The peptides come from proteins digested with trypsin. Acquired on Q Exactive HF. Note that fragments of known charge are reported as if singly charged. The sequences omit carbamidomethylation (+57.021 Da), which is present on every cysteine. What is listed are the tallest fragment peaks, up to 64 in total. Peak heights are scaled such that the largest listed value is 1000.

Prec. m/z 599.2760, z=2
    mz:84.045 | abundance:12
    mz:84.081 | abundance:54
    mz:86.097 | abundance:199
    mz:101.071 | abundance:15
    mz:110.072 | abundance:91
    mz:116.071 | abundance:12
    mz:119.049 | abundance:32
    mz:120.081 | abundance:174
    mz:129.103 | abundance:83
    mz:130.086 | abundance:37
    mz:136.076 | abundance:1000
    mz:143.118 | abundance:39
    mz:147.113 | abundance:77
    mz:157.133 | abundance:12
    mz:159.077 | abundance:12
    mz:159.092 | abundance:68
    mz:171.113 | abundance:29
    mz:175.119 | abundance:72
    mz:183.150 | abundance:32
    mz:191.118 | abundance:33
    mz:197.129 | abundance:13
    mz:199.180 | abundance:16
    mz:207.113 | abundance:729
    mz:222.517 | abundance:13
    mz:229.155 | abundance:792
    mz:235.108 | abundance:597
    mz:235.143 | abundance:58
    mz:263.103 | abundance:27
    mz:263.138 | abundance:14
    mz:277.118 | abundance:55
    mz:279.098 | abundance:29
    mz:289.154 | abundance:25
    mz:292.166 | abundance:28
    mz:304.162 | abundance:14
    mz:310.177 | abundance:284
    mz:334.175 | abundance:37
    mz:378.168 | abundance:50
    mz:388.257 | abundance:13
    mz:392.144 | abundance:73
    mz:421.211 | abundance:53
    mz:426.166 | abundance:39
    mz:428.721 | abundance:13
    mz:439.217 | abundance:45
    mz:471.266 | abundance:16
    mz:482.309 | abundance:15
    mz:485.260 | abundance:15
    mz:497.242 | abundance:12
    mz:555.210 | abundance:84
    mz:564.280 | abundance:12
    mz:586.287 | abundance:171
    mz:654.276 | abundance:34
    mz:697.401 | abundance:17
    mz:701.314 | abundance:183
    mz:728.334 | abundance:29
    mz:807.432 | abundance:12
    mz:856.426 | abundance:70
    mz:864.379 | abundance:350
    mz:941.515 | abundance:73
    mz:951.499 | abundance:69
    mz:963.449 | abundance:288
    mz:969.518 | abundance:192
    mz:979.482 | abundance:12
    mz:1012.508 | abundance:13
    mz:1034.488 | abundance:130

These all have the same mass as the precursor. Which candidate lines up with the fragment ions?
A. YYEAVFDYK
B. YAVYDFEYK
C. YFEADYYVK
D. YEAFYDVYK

YAVYDFEYK, labeled B.

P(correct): 99%
Annotated peaks:
mz,ion
84.05,E-H2O immonium
84.08,K-NH3 immonium
120.08,F immonium
129.10,y1-H2O
130.09,y1-NH3
136.08,Y immonium
143.12,AV-CO internal
147.11,y1
171.11,AV internal
207.11,a2
235.11,b2
235.14,VY-CO internal
263.10,DF internal
263.14,VY internal
277.12,FE internal
279.10,YD internal
292.17,y2-H2O
310.18,y2
334.18,b3
378.17,VYD internal
392.14,DFE internal
421.21,y3-H2O
426.17,YDF internal
439.22,y3
497.24,b4
555.21,YDFE internal
586.29,y4
701.31,y5
864.38,y6
963.45,y7
1034.49,y8